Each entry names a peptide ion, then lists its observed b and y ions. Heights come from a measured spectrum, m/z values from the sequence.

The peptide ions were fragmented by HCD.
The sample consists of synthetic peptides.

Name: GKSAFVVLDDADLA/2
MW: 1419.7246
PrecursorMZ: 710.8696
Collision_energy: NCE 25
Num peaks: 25
186.124 7 b2
203.139 45 y2
273.156 1 b3
318.166 5 y3
344.193 5 b4
389.203 1 y4
401.745 1 b8 2+
491.261 16 b5
516.772 3 b10 2+
552.290 4 b11 2+
590.330 55 b6
609.804 43 b12 2+
619.257 8 y6
666.346 17 b13 2+
689.398 57 b7
732.341 21 y7
802.482 28 b8
831.409 16 y8
917.509 12 b9
930.478 5 y9
1032.536 6 b10
1077.546 1 y10
1103.573 14 b11
1218.600 100 b12
1331.684 1 b13

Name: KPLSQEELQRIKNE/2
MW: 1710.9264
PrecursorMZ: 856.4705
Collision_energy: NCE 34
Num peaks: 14
148.060 19 y1
226.155 100 b2
262.103 34 y2
339.239 77 b3
390.198 52 y3
426.271 28 b4
527.282 18 b9 2+
605.333 25 b10 2+
659.383 61 y5
661.875 29 b11 2+
687.355 15 y11 2+
787.442 51 y6
792.423 32 y13 2+
812.415 18 b7

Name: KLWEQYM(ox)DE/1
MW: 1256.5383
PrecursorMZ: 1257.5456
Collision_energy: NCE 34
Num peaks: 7
242.186 33 b2
410.123 88 y3
428.266 100 b3
557.308 93 b4
573.186 61 y4
685.367 66 b5
848.430 52 b6

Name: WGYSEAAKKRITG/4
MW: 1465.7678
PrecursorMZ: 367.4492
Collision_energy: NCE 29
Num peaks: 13
177.087 3 y2
244.108 8 b2
282.184 7 y8 3+
351.735 21 y6 2+
387.253 42 y7 2+
422.772 100 y8 2+
446.272 16 y4
487.293 21 y9 2+
530.809 71 y10 2+
574.367 36 y5
702.462 19 y6
773.499 9 y7
844.536 6 y8

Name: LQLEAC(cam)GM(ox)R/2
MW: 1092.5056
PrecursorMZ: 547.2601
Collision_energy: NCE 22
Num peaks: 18
175.119 2 y1
242.150 86 b2
305.625 1 y5 2+
322.154 1 y2
355.234 16 b3
370.147 1 y6 2+
379.176 6 y3
426.689 8 y7 2+
484.277 7 b4
490.718 16 y8 2+
539.206 11 y4
555.314 3 b5
610.244 22 y5
715.344 1 b6
739.286 34 y6
772.366 1 b7
852.370 100 y7
919.401 1 b8

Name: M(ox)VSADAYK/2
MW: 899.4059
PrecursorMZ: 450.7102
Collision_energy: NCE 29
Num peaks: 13
147.113 18 y1
247.111 18 b2
310.176 22 y2
327.658 1 y6 2+
334.143 4 b3
381.213 23 y3
405.180 1 b4
496.240 13 y4
520.207 1 b5
567.277 13 y5
591.244 1 b6
654.309 100 y6
753.378 13 y7

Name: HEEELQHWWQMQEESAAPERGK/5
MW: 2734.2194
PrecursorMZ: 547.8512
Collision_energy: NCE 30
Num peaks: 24
147.113 30 y1
204.134 7 y2
267.109 16 b2
293.669 28 y5 2+
329.188 18 y6 2+
360.235 6 y3
408.222 24 y8 2+
452.201 20 b7 2+
472.743 17 y9 2+
525.194 6 b4
537.265 34 y10 2+
545.241 42 b8 2+
586.331 100 y5
601.294 16 y11 2+
638.278 59 b5
638.281 59 b9 2+
657.368 28 y6
666.814 13 y12 2+
702.310 75 b10 2+
728.405 19 y7
766.337 11 b6
767.830 8 b11 2+
815.437 19 y8
903.396 7 b7

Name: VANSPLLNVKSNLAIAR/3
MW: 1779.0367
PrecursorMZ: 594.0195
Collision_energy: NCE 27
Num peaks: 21
171.113 37 b2
175.119 6 y1
246.156 3 y2
285.156 12 b3
359.240 2 y3
372.188 10 b4
430.277 6 y4
469.241 4 b5
486.303 2 y9 2+
543.325 5 y10 2+
599.867 12 y11 2+
656.409 6 y12 2+
657.404 4 y6
704.935 100 y13 2+
744.436 10 y7
748.451 46 y14 2+
805.473 95 y15 2+
840.991 51 y16 2+
872.531 9 y8
971.600 3 y9
1085.643 7 y10

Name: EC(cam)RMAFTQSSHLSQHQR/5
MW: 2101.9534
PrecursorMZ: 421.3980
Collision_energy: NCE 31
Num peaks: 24
175.119 23 y1
219.114 2 y5 3+
220.622 5 y3 2+
223.594 2 b3 2+
302.495 2 y7 3+
303.178 21 y2
328.167 10 y5 2+
384.709 10 y6 2+
403.202 2 y10 3+
440.236 27 y3
446.182 9 b3
453.239 28 y7 2+
496.755 15 y8 2+
540.271 53 y9 2+
568.295 16 y4
577.222 4 b4
604.300 11 y10 2+
648.259 7 b5
654.824 35 y11 2+
655.327 100 y5
768.411 41 y6
905.470 9 y7
992.502 6 y8
1079.534 9 y9

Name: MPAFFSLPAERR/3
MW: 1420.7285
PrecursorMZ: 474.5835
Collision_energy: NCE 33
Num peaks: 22
166.114 4 y2 2+
175.119 13 y1
229.101 4 b2
300.138 9 b3
314.680 13 y5 2+
331.220 10 y2
371.222 4 y6 2+
414.738 13 y7 2+
447.206 1 b4
460.263 1 y3
488.272 37 y8 2+
531.300 1 y4
561.806 78 y9 2+
597.325 100 y10 2+
628.353 16 y5
645.851 87 y11 2+
741.437 2 y6
828.469 4 y7
975.537 2 y8
1091.523 1 b10
1122.605 1 y9
1193.643 1 y10